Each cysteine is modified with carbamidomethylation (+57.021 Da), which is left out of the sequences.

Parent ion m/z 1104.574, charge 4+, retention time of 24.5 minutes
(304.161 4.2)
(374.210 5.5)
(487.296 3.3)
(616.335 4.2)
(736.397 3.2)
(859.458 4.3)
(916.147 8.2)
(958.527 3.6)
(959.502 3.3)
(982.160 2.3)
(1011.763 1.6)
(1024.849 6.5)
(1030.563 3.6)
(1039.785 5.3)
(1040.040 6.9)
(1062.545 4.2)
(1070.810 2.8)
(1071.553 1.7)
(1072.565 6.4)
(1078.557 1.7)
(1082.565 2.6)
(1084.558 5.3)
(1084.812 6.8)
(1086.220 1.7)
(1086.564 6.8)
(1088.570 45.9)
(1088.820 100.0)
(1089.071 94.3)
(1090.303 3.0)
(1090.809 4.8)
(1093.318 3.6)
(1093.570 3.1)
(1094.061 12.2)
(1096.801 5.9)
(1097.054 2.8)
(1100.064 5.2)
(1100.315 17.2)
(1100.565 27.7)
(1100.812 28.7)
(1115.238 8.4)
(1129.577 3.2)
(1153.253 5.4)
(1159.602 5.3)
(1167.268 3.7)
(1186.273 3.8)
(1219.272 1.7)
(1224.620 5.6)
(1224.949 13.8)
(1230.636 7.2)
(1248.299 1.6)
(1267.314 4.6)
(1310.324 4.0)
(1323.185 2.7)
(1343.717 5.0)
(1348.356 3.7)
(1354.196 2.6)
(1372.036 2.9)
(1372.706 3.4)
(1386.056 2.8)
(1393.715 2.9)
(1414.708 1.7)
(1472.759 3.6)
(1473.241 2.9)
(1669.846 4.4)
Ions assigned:
- y2 +ER, 304.161
- y8, 1030.563
- y9 +E, 1159.602
- y10 +A, 1230.636
- y11 +L, 1343.717
- y12 2+ +Q, 736.397
- y23 2+, 1323.185
- y24 3+ +T, 916.147
- y30 3+, 1115.238
- y31 3+ +N, 1153.253
- y32 3+ +V, 1186.273
- y33 3+ +D, 1224.620
- y34 3+ +K, 1267.314
- y35 3+ +E, 1310.324
- b3 +LM(+15.99)L, 374.210
- b4 +L, 487.296
- b5 +E, 616.335
- b7 +KD, 859.458
- b8 +V, 958.527
- b9 +N, 1072.565
- b15, 1669.846
- b27 2+, 1472.759
- b27 3+, 982.160
- b28 3+ +Q, 1024.849
- b29 3+ +L, 1062.545
- b30 3+ +A, 1086.220
- precursor-CH4SO 4+, 1088.570
- precursor-H2O 4+, 1100.064
- precursor-NH3 4+, 1100.315
- precursor-CH4SO 4+ isotope, 1088.820
- precursor-CH4SO 4+ 2nd isotope, 1089.071
- precursor-NH3 4+ isotope, 1100.565
- precursor-NH3 4+ 2nd isotope, 1100.812
- y33 3+ isotope, 1224.949
Peptide matches:
* LM(+15.99)LLEKDVNPGGKEETPGQRPAVTETHQLAELNEKKNER | 90%
Molecular formula: C187H312N56O65S
Intensity explained: 80%
Bonds covered: 15 of 38
Taxon: Homo sapiens
Measured neutral mass: 4414.267 Da

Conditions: The sample is from Homo sapiens. Conditions of this sample: strain: HEK293T; material: cells. The peptides come from proteins digested with trypsin. Ions fragmented via HCD.